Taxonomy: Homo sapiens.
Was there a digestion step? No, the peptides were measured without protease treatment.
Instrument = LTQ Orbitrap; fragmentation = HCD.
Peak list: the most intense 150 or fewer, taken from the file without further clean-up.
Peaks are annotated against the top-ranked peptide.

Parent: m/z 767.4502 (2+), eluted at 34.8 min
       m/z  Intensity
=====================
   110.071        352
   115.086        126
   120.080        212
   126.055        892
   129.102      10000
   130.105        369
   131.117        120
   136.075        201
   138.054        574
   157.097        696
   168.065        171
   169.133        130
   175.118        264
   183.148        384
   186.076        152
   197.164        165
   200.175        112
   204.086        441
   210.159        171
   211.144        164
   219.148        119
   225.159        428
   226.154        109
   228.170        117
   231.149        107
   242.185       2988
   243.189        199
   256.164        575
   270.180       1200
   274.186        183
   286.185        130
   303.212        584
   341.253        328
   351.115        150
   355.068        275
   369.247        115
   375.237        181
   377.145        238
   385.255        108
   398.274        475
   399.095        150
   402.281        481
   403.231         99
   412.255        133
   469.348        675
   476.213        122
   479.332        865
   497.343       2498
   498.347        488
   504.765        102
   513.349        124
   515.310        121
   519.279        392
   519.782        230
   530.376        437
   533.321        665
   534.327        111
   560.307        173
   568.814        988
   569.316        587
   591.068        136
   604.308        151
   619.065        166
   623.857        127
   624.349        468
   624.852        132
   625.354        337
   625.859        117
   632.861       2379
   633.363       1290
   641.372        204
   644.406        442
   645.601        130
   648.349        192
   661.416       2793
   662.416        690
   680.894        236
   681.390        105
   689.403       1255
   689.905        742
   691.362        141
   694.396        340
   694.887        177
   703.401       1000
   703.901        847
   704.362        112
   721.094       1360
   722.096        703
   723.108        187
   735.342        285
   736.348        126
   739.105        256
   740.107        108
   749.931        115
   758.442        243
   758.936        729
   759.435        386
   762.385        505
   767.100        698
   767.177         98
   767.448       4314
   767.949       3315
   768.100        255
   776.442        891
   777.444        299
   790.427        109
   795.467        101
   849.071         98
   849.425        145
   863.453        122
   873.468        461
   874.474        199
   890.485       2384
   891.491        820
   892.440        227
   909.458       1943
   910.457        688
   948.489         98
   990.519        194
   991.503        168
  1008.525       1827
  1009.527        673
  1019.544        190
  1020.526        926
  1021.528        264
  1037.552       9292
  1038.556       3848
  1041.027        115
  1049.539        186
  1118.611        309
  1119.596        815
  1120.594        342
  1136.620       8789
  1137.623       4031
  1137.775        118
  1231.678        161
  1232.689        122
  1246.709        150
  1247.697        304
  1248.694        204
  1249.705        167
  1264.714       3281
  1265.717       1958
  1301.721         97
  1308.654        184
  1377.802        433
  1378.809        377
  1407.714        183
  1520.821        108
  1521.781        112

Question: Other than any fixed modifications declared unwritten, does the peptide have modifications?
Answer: The answer is no.

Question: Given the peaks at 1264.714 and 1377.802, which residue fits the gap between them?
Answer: The interval measures 113.088 and matches leucine or isoleucine (L/I), residue mass 113.084.

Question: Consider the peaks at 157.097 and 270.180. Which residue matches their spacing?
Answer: For a gap of 113.083, the match is leucine or isoleucine (L/I), with residue mass 113.084.

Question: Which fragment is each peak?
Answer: 120.08 -> immonium F, 129.10 -> a2+, 130.11 -> a2+ iso1, 157.10 -> b2+, 200.18 -> int(KV-CO), 228.17 -> int(KV), 242.19 -> a3+, 243.19 -> a3+ iso1, 270.18 -> b3+, 286.19 -> y2-NH3+, 303.21 -> y2+, 341.25 -> int(VIK), 375.24 -> int(KVF), 377.15 -> int(FND), 385.26 -> y3-NH3+, 398.27 -> b4+, 402.28 -> y3+, 469.35 -> a5+, 476.21 -> int(VFND), 479.33 -> b5-H2O+, 497.34 -> b5+, 498.35 -> b5+ iso1, 513.35 -> y4-NH3+, 515.31 -> int(MKVR), 519.28 -> y8++, 519.78 -> y8++ iso1, 530.38 -> y4+, 568.81 -> y9++, 569.32 -> y9++ iso1, 623.86 -> y10-H2O++, 624.35 -> y10-NH3++, 624.85 -> y10-NH3++ iso1, 632.86 -> y10++, 633.36 -> y10++ iso1, 644.41 -> b6+, 661.42 -> y5+, 662.42 -> y5+ iso1, 680.89 -> y11-NH3++, 681.39 -> y11-NH3++ iso1, 689.40 -> y11++, 689.91 -> y11++ iso1, 694.40 -> b12++, 758.94 -> p-NH3++, 759.44 -> p-NH3++ iso1, 767.45 -> p++, 767.95 -> p++ iso1, 776.44 -> y6+, 777.44 -> y6+ iso1, 890.49 -> y7+, 891.49 -> y7+ iso1, 1019.54 -> y8-H2O+, 1020.53 -> y8-NH3+, 1021.53 -> y8-NH3+ iso1, 1037.55 -> y8+, 1038.56 -> y8+ iso1, 1118.61 -> y9-H2O+, 1119.60 -> y9-NH3+, 1120.59 -> y9-NH3+ iso1, 1136.62 -> y9+, 1137.62 -> y9+ iso1, 1231.68 -> b11+, 1232.69 -> b11+ iso1, 1246.71 -> y10-H2O+, 1247.70 -> y10-NH3+, 1248.69 -> y10-NH3+ iso1, 1249.71 -> y10-NH3+ iso2, 1264.71 -> y10+, 1265.72 -> y10+ iso1, 1377.80 -> y11+, 1378.81 -> y11+ iso1

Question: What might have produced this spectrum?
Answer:
  GVIKVFNDMKVRK, probability 99%

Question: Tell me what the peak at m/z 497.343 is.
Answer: m/z 497.343 is due to b5+, that is, the first 5 residues (GVIKV), charge 1+.

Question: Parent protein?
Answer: Cofilin-1 (CFL1, P23528), residues 10 to 22.